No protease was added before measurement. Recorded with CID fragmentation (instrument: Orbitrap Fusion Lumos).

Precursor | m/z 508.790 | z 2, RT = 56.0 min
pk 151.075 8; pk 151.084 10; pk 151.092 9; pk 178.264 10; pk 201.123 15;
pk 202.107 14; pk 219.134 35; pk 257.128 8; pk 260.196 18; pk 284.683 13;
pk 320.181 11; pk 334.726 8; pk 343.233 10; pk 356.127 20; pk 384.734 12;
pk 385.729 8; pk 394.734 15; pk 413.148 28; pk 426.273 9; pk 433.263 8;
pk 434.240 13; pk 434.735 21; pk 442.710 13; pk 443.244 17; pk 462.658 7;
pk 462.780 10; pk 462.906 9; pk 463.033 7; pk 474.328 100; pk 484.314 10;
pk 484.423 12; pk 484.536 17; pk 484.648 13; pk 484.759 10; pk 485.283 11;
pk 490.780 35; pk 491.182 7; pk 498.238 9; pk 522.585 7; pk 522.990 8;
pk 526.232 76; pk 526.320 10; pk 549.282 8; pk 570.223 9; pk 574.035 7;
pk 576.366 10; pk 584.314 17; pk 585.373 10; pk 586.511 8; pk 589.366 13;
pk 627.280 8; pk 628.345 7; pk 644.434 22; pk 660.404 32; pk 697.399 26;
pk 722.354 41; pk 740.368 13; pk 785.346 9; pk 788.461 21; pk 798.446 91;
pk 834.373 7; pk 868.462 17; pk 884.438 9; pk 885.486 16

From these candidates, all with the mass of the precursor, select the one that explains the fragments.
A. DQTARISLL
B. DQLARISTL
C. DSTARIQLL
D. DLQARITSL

D
The b and y ion matches total 2 for A, 8 for B, 2 for C and 12 for D.

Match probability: 99%
Assigned peaks:
mz,ion
219.134,y2
320.181,y3
433.263,y4
589.366,y5
660.404,y6
788.461,y7
394.734,y7 2+
584.314,b5
697.399,b6
798.446,b7
885.486,b8
443.244,b8 2+
385.729,y7-H2O 2+
434.240,b8-H2O 2+
201.123,a2